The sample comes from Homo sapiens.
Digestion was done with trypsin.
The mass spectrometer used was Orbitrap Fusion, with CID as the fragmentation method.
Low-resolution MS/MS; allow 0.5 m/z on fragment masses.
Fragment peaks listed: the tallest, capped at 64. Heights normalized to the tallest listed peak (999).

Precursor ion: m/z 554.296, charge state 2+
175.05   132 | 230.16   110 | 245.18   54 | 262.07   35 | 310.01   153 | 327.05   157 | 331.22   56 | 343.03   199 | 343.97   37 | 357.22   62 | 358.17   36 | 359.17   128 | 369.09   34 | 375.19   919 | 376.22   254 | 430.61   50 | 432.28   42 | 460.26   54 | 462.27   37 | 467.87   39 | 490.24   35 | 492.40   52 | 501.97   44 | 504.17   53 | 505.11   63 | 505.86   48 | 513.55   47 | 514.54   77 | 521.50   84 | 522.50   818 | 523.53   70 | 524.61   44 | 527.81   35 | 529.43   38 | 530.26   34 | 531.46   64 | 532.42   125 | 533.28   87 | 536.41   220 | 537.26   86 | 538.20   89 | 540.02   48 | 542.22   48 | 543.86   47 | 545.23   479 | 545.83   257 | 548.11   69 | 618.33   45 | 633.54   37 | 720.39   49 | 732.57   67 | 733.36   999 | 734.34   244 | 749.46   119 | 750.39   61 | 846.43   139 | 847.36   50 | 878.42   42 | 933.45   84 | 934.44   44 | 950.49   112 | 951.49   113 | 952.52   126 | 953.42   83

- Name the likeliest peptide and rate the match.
  [TMT6plex]-ETDASLSR
Probability: 0.99

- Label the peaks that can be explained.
  175.05 y(1)
262.07 y(2)
375.19 y(3)
462.27 y(4)
533.28 y(5)
749.46 y(7)
359.17 b(1)
460.26 b(2)
733.36 b(5)
846.43 b(6)
933.45 b(7)
245.18 y(2)-NH3
357.22 y(3)-H2O
331.22 a(1)
432.28 a(2)
618.33 a(4)
545.23 precursor-H2O(2+)
376.22 y(3) iso1
734.34 b(5) iso1
750.39 y(7) iso1
847.36 b(6) iso1
934.44 b(7) iso1

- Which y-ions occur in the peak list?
  y1, y2, y3, y4, y5 and y7.

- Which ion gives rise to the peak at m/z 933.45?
  m/z 933.45 = b(7); the first 7 residues (ETDASLS), charge 1+.

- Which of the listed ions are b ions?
  b1, b2, b5, b6 and b7.